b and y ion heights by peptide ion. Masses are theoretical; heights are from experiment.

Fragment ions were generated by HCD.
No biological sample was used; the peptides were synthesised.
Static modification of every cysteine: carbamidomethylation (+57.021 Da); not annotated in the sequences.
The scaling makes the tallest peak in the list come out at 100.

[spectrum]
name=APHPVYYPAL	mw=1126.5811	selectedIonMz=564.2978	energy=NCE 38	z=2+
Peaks
m_z:132.102 | y:32 | assignment:y1
m_z:169.097 | y:63 | assignment:b2
m_z:203.139 | y:14 | assignment:y2
m_z:300.192 | y:53 | assignment:y3
m_z:306.156 | y:62 | assignment:b3
m_z:333.174 | y:2 | assignment:b6(2+)
m_z:403.209 | y:7 | assignment:b4
m_z:414.706 | y:3 | assignment:b7(2+)
m_z:463.255 | y:3 | assignment:y4
m_z:502.277 | y:19 | assignment:b5
m_z:665.341 | y:77 | assignment:b6
m_z:828.404 | y:100 | assignment:b7
m_z:925.457 | y:3 | assignment:b8
m_z:996.494 | y:4 | assignment:b9

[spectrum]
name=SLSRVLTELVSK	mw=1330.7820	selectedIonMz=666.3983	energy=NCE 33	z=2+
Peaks
m_z:147.113 | y:25 | assignment:y1
m_z:201.123 | y:6 | assignment:b2
m_z:234.145 | y:100 | assignment:y2
m_z:333.213 | y:19 | assignment:y3
m_z:379.232 | y:1 | assignment:b7(2+)
m_z:443.753 | y:13 | assignment:b8(2+)
m_z:444.257 | y:9 | assignment:b4
m_z:446.297 | y:12 | assignment:y4
m_z:500.295 | y:7 | assignment:b9(2+)
m_z:543.325 | y:2 | assignment:b5
m_z:549.830 | y:1 | assignment:b10(2+)
m_z:566.340 | y:2 | assignment:y10(2+)
m_z:575.340 | y:3 | assignment:y5
m_z:593.346 | y:3 | assignment:b11(2+)
m_z:656.409 | y:9 | assignment:b6
m_z:676.388 | y:5 | assignment:y6
m_z:757.457 | y:7 | assignment:b7
m_z:789.472 | y:3 | assignment:y7
m_z:886.499 | y:75 | assignment:b8
m_z:888.540 | y:3 | assignment:y8
m_z:999.583 | y:70 | assignment:b9
m_z:1098.652 | y:60 | assignment:b10
m_z:1131.673 | y:1 | assignment:y10
m_z:1185.684 | y:17 | assignment:b11

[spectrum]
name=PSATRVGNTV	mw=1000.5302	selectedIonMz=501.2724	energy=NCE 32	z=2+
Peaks
m_z:118.086 | y:6 | assignment:y1
m_z:185.092 | y:14 | assignment:b2
m_z:219.134 | y:6 | assignment:y2
m_z:392.209 | y:6 | assignment:b8(2+)
m_z:442.733 | y:9 | assignment:b9(2+)
m_z:513.278 | y:5 | assignment:b5
m_z:645.368 | y:4 | assignment:y6
m_z:669.368 | y:3 | assignment:b7
m_z:746.416 | y:15 | assignment:y7
m_z:783.411 | y:15 | assignment:b8
m_z:817.453 | y:45 | assignment:y8
m_z:904.485 | y:100 | assignment:y9

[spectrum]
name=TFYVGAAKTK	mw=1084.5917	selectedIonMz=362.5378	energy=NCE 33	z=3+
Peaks
m_z:147.113 | y:13 | assignment:y1
m_z:248.160 | y:20 | assignment:y2
m_z:249.123 | y:10 | assignment:b2
m_z:259.668 | y:3 | assignment:y5(2+)
m_z:288.179 | y:3 | assignment:y6(2+)
m_z:337.713 | y:4 | assignment:y7(2+)
m_z:376.255 | y:16 | assignment:y3
m_z:447.293 | y:16 | assignment:y4
m_z:518.330 | y:9 | assignment:y5
m_z:575.351 | y:100 | assignment:y6
m_z:674.420 | y:30 | assignment:y7
m_z:837.483 | y:4 | assignment:y8